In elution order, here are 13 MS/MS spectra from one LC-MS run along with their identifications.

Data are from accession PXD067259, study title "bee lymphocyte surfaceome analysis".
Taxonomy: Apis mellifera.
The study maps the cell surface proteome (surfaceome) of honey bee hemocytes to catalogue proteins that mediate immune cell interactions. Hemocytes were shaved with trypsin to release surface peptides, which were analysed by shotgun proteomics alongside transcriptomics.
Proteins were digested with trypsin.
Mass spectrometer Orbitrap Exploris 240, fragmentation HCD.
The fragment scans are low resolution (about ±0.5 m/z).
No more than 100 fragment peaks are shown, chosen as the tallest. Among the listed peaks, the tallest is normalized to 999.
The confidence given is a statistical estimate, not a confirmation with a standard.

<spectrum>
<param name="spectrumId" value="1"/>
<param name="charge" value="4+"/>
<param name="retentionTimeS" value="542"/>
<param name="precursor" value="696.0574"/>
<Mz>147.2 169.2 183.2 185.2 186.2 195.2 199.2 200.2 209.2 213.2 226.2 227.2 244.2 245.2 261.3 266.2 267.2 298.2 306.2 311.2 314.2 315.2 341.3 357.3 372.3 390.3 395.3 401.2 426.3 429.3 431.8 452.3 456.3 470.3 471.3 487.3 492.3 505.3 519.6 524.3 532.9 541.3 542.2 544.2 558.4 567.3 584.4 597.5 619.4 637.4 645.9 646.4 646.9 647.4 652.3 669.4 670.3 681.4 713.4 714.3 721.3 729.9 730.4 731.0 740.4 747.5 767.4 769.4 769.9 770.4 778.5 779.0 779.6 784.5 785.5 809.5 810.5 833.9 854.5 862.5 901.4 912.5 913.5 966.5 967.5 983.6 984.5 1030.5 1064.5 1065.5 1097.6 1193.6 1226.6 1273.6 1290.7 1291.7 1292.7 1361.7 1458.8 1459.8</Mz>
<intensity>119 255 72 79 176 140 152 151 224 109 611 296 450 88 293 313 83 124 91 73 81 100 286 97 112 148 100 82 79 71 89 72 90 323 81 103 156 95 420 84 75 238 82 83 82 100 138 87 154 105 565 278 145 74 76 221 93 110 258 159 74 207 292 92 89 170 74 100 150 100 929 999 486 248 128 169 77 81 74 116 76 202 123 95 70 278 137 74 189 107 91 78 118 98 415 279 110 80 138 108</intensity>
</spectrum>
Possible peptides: {"DKPDQEAQANEPPAPESDDKNDENK": 0.99}
Monoisotopic mass: 2780.2009 Da | From protein: 97 kDa heat shock protein isoform X2 (408706, A0A7M7GN12) | Position in protein: 536-560 | Residues the ladder does not order: D1-K2, S17-D18
Interpreted peaks: y1 = 147.2, b2-H2O = 226.2, b2 = 244.2, y2 = 261.3, b3 = 341.3, b6²⁺ = 357.3, y3-H2O = 372.3, y3 = 390.3, y7²⁺ = 431.8, b4 = 456.3, y4-H2O or y13³⁺ = 487.3, b9²⁺ = 492.3, y4 = 505.3, y14³⁺ = 519.6, y9²⁺ = 532.9, b5-NH3 = 567.3, b5 = 584.4, y10²⁺ = 597.5, y5 = 619.4, y11²⁺ = 645.9, y12²⁺ = 681.4, b6 = 713.4, y13²⁺ = 729.9, y6 = 747.5, b7-NH3 = 767.4, y14²⁺ = 778.5, b7 = 784.5, b7 M+1 = 785.5, y7 = 862.5, b8 = 912.5, b8 M+1 = 913.5, b9-NH3 = 966.5, b9-NH3 M+1 = 967.5, b9 = 983.6, b9 M+1 = 984.5, y9 = 1064.5, y9 M+1 = 1065.5, b10 = 1097.6, y10 = 1193.6, b11 = 1226.6, y11-NH3 = 1273.6, y11 = 1290.7, y11 M+1 = 1291.7, y12 = 1361.7, y13 = 1458.8, y13 M+1 = 1459.8

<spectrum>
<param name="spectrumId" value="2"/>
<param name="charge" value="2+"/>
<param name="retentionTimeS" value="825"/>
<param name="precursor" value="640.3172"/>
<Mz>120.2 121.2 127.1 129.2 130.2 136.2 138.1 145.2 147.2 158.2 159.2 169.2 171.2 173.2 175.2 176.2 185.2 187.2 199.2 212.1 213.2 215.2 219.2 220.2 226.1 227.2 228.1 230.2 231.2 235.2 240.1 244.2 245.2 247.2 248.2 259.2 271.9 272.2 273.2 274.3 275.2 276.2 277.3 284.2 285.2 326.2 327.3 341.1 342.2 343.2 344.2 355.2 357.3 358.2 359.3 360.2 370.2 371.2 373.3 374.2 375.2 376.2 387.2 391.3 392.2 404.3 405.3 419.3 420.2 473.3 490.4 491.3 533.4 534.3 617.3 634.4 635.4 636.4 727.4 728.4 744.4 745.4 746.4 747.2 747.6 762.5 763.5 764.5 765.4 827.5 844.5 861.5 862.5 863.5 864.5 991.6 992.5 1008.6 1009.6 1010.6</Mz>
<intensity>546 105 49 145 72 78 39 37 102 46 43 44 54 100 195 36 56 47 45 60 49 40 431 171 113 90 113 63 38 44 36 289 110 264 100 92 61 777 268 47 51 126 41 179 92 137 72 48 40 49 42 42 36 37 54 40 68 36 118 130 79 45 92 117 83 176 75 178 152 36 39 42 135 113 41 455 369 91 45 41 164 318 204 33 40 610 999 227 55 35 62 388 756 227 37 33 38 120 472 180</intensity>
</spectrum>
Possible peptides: {"GDVFVQTEQTR": 0.99}
Monoisotopic mass: 1278.6204 Da | From protein: Endoplasmic reticulum resident protein 29 (724341, A0A7M7LSQ8) | Position in protein: 200-210 | Residues the ladder does not order: G1-D2
Interpreted peaks: F immonium = 120.2, a2 = 145.2, y1-NH3 = 158.2, b2 = 173.2, y1 = 175.2, a3 = 244.2, y2-NH3 = 259.2, b3 = 272.2, y2 = 276.2, y3-NH3 = 387.2, a4 = 391.3, y3 = 404.3, b4 = 419.3, a5 = 490.4, y4 = 533.4, y5 = 634.4, y6-H2O = 744.4, y6-NH3 = 745.4, y6 = 762.5, y7-NH3 = 844.5, y7 = 861.5, y8-NH3 = 991.6, y8 = 1008.6

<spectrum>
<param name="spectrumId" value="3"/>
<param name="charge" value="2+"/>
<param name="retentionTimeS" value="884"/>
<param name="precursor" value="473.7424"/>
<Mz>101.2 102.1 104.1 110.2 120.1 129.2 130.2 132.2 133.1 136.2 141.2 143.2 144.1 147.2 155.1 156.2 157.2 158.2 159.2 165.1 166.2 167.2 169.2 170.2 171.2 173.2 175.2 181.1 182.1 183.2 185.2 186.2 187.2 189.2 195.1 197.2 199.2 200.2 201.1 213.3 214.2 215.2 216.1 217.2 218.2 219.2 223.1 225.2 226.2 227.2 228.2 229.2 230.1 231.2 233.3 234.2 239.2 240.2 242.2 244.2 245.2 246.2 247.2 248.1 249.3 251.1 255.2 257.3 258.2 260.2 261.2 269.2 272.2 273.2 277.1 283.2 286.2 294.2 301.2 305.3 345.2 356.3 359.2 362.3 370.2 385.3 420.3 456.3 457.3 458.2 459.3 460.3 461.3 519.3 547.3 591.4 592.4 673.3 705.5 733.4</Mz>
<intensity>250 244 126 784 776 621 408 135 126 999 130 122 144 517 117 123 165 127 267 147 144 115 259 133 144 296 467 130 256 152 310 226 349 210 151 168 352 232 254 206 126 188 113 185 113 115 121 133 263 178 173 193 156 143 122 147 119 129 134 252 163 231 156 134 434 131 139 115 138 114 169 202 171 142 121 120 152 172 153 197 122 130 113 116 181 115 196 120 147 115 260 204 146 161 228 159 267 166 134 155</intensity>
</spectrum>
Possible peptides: {"ENLMNVAR": 0.90}
Monoisotopic mass: 945.4702 Da | From protein: T-complex protein 1 subunit zeta (LOC551295, A0A7M7ML72) | Position in protein: 146-153 | Residues the ladder does not order: E1-N2, L3-M4
Interpreted peaks: M immonium = 104.1, y1 = 175.2, b2-H2O = 226.2, b2 = 244.2, y2 = 246.2, y3 = 345.2, y4 = 459.3

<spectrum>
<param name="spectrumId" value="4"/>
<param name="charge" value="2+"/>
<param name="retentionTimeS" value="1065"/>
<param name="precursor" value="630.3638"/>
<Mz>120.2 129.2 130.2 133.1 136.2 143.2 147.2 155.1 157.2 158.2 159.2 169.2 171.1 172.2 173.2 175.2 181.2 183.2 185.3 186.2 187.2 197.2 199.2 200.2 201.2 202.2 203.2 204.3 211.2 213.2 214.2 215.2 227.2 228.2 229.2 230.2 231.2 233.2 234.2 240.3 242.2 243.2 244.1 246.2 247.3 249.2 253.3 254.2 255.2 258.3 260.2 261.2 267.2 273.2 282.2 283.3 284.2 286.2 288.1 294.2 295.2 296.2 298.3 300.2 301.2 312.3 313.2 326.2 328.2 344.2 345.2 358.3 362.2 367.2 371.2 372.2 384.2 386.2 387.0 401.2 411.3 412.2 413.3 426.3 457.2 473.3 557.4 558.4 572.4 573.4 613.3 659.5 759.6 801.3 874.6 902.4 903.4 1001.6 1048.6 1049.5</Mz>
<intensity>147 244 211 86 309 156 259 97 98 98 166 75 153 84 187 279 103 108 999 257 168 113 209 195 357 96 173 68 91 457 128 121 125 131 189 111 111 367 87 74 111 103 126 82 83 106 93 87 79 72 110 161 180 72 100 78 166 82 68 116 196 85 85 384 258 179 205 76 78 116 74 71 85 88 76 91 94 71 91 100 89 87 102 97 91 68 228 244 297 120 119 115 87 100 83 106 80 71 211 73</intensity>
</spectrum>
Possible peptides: {"VLSSNTTPTIVK": 0.99}
Monoisotopic mass: 1258.7133 Da | From protein: Moesin/ezrin/radixin homolog 1 (LOC408792, A0A7M7L620) | Position in protein: 700-711 | Residues the ladder does not order: V1-L2, S4-N5, P8-I10
Interpreted peaks: y1 = 147.2, a2 = 185.3, b2 = 213.2, y2-H2O = 228.2, y2-NH3 = 229.2, y2 = 246.2, b3-H2O = 282.2, b3 = 300.2, y7-H2O²⁺ = 371.2, a5 = 473.3, y5 = 557.4, y7 = 759.6

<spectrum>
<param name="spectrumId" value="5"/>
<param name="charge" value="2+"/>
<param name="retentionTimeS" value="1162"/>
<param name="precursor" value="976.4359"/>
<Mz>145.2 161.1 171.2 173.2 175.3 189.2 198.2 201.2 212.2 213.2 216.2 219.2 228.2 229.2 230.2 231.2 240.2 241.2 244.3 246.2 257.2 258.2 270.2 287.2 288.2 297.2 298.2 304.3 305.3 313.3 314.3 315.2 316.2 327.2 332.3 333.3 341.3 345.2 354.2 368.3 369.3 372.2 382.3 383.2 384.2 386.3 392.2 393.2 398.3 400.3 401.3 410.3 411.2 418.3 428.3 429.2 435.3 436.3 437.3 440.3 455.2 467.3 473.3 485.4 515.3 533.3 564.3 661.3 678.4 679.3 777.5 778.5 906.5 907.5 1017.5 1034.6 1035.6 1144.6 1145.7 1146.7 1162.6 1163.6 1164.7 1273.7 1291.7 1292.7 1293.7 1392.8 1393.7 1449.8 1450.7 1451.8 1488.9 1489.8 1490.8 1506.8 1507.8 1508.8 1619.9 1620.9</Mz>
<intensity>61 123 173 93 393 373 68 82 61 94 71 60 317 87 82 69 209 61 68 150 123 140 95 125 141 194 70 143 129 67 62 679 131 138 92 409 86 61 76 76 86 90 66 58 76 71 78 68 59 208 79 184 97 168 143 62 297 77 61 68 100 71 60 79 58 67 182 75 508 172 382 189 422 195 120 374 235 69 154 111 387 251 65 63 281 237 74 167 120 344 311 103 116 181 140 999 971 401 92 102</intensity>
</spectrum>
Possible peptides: {"STGSIGGTEQQEVNEMER": 0.99}
Monoisotopic mass: 1950.8589 Da | From protein: Zinc transporter 1 isoform X1 (LOC552634, A0A7M7MVT4) | Position in protein: 392-409 | Residues the ladder does not order: S1-T2
Interpreted peaks: a2 = 161.1, b2-H2O = 171.2, y1 = 175.3, b2 = 189.2, b3-H2O = 228.2, b3 = 246.2, y2-NH3 = 287.2, y2 = 304.3, b4-H2O = 315.2, b4 = 333.3, y3-NH3 or a5 = 418.3, b5-H2O = 428.3, y3 = 435.3, y3 M+1 = 436.3, b6-H2O = 485.4, y4 = 564.3, y5 = 678.4, y5 M+1 = 679.3, y6 = 777.5, y6 M+1 = 778.5, y7 = 906.5, y7 M+1 = 907.5, y8-NH3 = 1017.5, y8 = 1034.6, y8 M+1 = 1035.6, y9-H2O = 1144.6, y9-NH3 = 1145.7, y9-NH3 M+1 = 1146.7, y9 = 1162.6, y9 M+1 = 1163.6, y10-H2O = 1273.7, y10 = 1291.7, y10 M+1 = 1292.7, y11 = 1392.8, y11 M+1 = 1393.7, y12 = 1449.8, y12 M+1 = 1450.7, a15 or y13-NH3 = 1489.8, y13 = 1506.8, y13 M+1 = 1507.8, y14 = 1619.9

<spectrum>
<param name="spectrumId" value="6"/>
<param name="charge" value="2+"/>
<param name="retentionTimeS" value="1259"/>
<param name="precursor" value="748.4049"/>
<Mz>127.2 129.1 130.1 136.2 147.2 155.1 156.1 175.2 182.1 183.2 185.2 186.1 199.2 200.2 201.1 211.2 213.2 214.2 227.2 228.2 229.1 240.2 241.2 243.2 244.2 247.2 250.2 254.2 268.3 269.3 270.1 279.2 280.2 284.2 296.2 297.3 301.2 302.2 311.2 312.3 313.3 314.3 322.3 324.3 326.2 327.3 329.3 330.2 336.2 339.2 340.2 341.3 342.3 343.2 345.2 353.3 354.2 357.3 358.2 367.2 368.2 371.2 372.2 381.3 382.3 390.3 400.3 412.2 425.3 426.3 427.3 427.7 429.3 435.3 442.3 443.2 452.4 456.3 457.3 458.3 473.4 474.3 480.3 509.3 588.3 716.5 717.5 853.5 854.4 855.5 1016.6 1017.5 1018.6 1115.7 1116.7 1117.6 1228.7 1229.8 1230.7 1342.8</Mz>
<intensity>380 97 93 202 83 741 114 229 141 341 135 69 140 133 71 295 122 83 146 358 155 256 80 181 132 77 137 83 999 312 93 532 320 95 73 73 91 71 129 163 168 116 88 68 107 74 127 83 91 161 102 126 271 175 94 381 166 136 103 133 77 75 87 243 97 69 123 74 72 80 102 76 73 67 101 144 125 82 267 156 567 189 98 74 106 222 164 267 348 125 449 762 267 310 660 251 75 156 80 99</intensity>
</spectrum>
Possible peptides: {"GPLIVYHQDQGIR": 0.99}
Monoisotopic mass: 1494.7943 Da | From protein: 60S ribosomal protein L4 (LOC408526, A0A7M7MUI0) | Position in protein: 208-220 | Residues the ladder does not order: G1-P2, G11-I12
Interpreted peaks: a2 = 127.2, Y immonium = 136.2, b2 = 155.1, y1 = 175.2, a3 = 240.2, b3-H2O = 250.2, b3 = 268.3, y3 = 345.2, b4 = 381.3, y7²⁺ = 427.3, a5 = 452.4, y4 = 473.4, y4 M+1 = 474.3, b5 = 480.3, y5 = 588.3, y6 = 716.5, y7 = 853.5, y8 = 1016.6, y9 = 1115.7, y10 = 1228.7

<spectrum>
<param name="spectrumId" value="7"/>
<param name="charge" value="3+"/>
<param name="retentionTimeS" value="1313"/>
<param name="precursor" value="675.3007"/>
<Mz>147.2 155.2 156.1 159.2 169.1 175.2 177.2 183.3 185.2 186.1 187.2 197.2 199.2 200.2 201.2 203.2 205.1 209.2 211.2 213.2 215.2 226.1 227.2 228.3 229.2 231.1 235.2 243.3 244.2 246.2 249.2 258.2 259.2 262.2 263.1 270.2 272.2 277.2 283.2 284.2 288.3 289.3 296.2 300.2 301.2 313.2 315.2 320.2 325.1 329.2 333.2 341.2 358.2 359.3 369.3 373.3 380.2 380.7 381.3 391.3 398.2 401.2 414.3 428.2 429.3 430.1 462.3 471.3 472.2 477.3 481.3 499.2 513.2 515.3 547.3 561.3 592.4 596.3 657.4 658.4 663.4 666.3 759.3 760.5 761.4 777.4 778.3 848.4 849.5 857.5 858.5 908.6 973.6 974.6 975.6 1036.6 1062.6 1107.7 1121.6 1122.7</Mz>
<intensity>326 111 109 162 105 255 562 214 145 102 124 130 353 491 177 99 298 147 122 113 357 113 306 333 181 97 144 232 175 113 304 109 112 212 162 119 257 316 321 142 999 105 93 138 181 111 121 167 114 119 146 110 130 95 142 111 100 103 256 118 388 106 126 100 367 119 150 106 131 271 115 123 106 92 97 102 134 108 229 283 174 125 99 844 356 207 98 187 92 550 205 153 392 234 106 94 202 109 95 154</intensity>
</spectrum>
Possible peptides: {"GFDPGQDTYDAPPADGSSVK": 0.99}
Monoisotopic mass: 2022.8807 Da | From protein: Aconitate hydratase, mitochondrial (408446, A0A7M7R2P2) | Position in protein: 542-561 | Residues the ladder does not order: G1-F2, P4-A11, G16-S17
Interpreted peaks: y1 = 147.2, a2 = 177.2, b2-H2O = 187.2, b2 = 205.1, y2-H2O = 228.3, y2 = 246.2, y3-H2O = 315.2, b3 = 320.2, y3 = 333.2, y9²⁺ = 429.3, y5 = 477.3, y6 = 592.4, y7 = 663.4, y8 = 760.5, y8 M+1 = 761.4, y9 = 857.5, y9 M+1 = 858.5

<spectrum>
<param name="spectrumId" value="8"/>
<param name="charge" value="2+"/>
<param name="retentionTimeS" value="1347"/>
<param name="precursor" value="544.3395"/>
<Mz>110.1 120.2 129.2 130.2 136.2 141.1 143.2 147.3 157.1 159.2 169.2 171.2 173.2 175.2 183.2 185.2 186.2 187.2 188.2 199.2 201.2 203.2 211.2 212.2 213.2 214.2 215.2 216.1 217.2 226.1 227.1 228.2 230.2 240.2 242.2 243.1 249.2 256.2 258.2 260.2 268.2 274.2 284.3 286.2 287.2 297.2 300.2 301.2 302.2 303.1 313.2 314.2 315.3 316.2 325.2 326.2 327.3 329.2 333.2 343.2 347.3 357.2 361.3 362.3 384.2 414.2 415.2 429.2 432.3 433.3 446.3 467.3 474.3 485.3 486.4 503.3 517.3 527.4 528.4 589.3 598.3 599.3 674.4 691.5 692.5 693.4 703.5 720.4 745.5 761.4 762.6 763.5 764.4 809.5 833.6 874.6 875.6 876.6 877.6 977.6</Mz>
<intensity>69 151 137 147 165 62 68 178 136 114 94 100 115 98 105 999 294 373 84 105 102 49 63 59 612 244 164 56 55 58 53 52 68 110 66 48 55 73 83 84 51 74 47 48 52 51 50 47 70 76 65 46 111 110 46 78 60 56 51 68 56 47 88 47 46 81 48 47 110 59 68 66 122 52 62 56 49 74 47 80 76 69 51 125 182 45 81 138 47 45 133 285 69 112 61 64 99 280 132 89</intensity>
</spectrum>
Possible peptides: {"IVIAGTTATIK": 0.99}
Monoisotopic mass: 1086.6649 Da | From protein: Quinone oxidoreductase-like protein 2-like (LOC552665, A0A7M6UW21) | Position in protein: 320-330 | Residues the ladder does not order: I1-V2, G5-T7
Interpreted peaks: y1-H2O = 129.2, y1-NH3 = 130.2, y1 = 147.3, a2 = 185.2, b2 = 213.2, y2 = 260.2, b3 = 326.2, y3 = 361.3, y4 = 432.3, y7-NH3 = 674.4, y7 = 691.5, y8-NH3 = 745.5, y8 = 762.6, y9 = 875.6

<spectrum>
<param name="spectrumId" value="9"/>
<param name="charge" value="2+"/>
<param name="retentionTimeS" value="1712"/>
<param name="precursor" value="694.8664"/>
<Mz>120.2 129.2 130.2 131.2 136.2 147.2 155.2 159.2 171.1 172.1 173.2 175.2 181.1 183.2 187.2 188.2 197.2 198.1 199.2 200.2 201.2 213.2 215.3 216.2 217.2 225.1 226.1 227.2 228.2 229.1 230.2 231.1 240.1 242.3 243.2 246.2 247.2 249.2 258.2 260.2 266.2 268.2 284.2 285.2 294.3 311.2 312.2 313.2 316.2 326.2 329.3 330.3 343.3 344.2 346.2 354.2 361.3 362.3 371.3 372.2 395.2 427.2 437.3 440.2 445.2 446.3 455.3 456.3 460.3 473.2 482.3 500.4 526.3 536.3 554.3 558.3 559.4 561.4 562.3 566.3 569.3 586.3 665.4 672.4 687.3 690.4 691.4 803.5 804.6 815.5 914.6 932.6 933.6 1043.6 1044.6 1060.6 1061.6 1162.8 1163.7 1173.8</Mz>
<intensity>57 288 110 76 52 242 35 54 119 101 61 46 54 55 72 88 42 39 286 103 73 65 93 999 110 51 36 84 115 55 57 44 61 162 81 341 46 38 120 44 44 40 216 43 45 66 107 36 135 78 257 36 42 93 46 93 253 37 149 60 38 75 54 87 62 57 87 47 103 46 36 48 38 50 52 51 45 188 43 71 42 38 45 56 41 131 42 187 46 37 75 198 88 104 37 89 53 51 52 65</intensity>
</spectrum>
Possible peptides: {"TNLQELETVDVK": 0.99}
Monoisotopic mass: 1387.7195 Da | From protein: Heterogeneous nuclear ribonucleoprotein U-like protein 1 (408497, A0A7M7R5A5) | Position in protein: 296-307 | Residues the ladder does not order: T1-N2
Interpreted peaks: y1-H2O = 129.2, y1 = 147.2, a2 = 188.2, b2-NH3 = 199.2, b2 = 216.2, y2-H2O = 228.2, y2 = 246.2, b3-H2O = 311.2, b3-NH3 = 312.2, b3 = 329.3, y3-H2O = 343.3, y3-NH3 = 344.2, y3 = 361.3, y3 M+1 = 362.3, b4-NH3 = 440.2, y4 = 460.3, a5 = 558.3, y5 = 561.4, y5 M+1 = 562.3, b5-NH3 = 569.3, b5 = 586.3, y6-H2O = 672.4, y6 = 690.4, y6 M+1 = 691.4, y7 = 803.5, y7 M+1 = 804.6, y8-H2O = 914.6, y8 = 932.6, y8 M+1 = 933.6, y9-NH3 = 1043.6, y9-NH3 M+1 = 1044.6, y9 = 1060.6, y9 M+1 = 1061.6, y10 = 1173.8

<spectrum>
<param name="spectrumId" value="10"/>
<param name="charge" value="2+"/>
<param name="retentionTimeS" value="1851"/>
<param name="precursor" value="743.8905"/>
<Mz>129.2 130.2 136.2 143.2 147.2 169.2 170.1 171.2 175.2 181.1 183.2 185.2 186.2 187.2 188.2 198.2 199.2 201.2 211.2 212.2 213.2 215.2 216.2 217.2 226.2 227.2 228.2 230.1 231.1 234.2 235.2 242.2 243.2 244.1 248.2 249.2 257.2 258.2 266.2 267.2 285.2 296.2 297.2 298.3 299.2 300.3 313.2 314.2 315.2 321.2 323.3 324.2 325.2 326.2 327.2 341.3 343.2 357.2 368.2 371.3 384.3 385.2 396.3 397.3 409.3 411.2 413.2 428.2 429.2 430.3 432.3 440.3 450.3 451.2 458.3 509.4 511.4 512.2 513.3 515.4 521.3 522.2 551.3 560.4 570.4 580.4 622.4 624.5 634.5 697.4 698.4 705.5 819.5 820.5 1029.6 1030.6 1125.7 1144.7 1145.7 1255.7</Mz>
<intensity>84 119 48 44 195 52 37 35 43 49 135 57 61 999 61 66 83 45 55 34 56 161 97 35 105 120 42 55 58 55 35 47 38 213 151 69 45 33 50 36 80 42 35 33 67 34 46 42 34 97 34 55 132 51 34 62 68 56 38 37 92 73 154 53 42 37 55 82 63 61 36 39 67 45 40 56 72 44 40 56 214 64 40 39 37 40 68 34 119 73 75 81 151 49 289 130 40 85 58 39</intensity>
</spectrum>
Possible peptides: {"TIQDPINAIAESSK": 0.99}
Monoisotopic mass: 1485.7675 Da | From protein: Eukaryotic translation initiation factor 4H (409379, A0A7M7R619) | Position in protein: 241-254 | Residues the ladder does not order: T1-I2, P5-I6
Interpreted peaks: y1-H2O = 129.2, y1-NH3 = 130.2, y1 = 147.2, a2 = 187.2, b2 = 215.2, y2 = 234.2, y3 = 321.2, b3-H2O = 325.2, b3 = 343.2, y4-H2O = 432.3, b4-H2O = 440.3, y4 = 450.3, b4 = 458.3, y5 = 521.3, y5 M+1 = 522.2, y6 = 634.5, y7 = 705.5, y8 = 819.5, y8 M+1 = 820.5, y10 = 1029.6, y10 M+1 = 1030.6, y11 = 1144.7, y11 M+1 = 1145.7, y12-NH3 = 1255.7

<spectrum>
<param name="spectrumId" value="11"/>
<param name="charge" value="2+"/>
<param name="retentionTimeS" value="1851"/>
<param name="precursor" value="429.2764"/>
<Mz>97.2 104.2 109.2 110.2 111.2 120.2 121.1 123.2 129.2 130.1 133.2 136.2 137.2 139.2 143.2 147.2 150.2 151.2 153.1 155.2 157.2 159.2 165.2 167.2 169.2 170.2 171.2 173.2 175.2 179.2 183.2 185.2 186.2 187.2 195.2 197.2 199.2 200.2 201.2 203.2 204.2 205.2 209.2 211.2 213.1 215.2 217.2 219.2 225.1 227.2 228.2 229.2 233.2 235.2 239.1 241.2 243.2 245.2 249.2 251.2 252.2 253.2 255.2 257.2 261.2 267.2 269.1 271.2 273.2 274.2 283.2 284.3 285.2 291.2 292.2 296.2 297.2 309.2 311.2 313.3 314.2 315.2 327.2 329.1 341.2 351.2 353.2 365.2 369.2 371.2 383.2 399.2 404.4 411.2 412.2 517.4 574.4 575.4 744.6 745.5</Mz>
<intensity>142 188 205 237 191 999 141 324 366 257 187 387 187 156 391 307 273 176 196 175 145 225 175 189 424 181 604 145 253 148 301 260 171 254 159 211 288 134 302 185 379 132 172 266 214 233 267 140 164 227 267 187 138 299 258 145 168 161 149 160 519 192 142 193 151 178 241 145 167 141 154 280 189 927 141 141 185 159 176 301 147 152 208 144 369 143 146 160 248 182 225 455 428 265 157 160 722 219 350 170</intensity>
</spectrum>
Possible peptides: {"LGIGLLSGK": 0.99}
Monoisotopic mass: 856.5382 Da | From protein: Ubiquitin carboxyl-terminal hydrolase (552324, A0A7M7R8P2) | Position in protein: 372-380 | Residues the ladder does not order: none
Interpreted peaks: y1-H2O = 129.2, a2 = 143.2, y1 = 147.2, b2-H2O = 153.1, b2 = 171.2, y2-NH3 = 187.2, y2 = 204.2, y3-H2O = 273.2, b3 = 284.3, y3 = 291.2, b4 = 341.2, y4 = 404.4, y5 = 517.4, y6 = 574.4, y6 M+1 = 575.4, y8 = 744.6, y8 M+1 = 745.5

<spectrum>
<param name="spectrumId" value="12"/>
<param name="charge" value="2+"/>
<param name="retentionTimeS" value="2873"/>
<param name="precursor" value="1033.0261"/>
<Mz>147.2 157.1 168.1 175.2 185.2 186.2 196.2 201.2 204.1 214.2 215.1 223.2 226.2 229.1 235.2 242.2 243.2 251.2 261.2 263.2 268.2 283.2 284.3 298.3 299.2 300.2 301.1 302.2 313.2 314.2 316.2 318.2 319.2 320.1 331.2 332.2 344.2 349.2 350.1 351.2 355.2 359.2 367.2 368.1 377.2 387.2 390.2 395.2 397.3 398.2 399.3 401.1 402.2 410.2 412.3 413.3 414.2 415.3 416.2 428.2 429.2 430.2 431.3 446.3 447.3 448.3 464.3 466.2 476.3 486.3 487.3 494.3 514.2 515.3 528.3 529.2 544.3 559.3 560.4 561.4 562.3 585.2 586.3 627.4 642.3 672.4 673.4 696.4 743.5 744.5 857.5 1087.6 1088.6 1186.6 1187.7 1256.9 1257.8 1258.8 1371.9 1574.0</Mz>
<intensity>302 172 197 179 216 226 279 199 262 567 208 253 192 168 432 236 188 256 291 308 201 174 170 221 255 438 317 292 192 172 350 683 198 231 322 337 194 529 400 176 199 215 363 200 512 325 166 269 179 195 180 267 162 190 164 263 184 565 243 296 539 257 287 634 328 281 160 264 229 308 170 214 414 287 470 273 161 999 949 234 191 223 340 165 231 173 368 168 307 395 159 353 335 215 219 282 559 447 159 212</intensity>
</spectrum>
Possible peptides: {"GSSYVSDIAVDDIAILQGNK": 0.99}
Monoisotopic mass: 2064.0375 Da | From protein: Uncharacterized protein LOC411253 isoform X1 (LOC411253, A0A7M7M4P5) | Position in protein: 289-308 | Residues the ladder does not order: G1-Y4, S6-D7, A9-I13
Interpreted peaks: y1 = 147.2, a3 = 204.1, b3-H2O = 214.2, y2 = 261.2, y3-H2O = 300.2, y3 = 318.2, a4 = 367.2, b4-H2O = 377.2, b4 = 395.2, y4-H2O = 428.2, y4 = 446.3, a5 = 466.2, b5-H2O = 476.3, b5 = 494.3, y5 = 559.3, y6 = 672.4, b7 = 696.4, y7 = 743.5, y12 = 1256.9

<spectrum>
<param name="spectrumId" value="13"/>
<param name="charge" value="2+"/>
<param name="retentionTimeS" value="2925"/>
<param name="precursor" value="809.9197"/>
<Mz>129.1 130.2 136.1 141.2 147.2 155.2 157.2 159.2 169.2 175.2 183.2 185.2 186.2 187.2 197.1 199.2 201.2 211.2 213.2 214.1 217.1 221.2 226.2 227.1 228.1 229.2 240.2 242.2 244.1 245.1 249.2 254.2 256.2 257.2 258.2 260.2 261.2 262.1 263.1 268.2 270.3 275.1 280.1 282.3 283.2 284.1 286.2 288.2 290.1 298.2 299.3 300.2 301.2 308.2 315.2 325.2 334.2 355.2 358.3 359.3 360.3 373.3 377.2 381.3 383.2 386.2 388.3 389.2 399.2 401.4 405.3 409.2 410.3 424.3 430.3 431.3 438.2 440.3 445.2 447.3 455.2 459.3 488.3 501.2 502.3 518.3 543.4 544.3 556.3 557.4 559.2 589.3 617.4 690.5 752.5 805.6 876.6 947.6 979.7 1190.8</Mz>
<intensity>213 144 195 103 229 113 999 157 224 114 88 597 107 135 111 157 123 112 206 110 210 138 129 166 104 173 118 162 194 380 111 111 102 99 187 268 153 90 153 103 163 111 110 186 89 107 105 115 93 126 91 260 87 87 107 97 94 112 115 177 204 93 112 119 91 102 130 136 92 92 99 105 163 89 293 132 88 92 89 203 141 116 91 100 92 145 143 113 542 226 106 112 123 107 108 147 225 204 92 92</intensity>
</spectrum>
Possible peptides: {"AIDEDQAADFLAVLK": 0.99}
Monoisotopic mass: 1617.8250 Da | From protein: Dihydrolipoamide acetyltransferase component of pyruvate dehydrogenase complex (551631, A0A7M7R8J0) | Position in protein: 586-600 | Residues the ladder does not order: A1-I2
Interpreted peaks: y1-H2O = 129.1, y1 = 147.2, a2 = 157.2, b2 = 185.2, y2-H2O = 242.2, y2 = 260.2, b3 = 300.2, y3 = 359.3, y4 = 430.3, y5 = 543.4, b5 = 544.3, y6 = 690.5, y7 = 805.6, y8 = 876.6, y9 = 947.6, y11 = 1190.8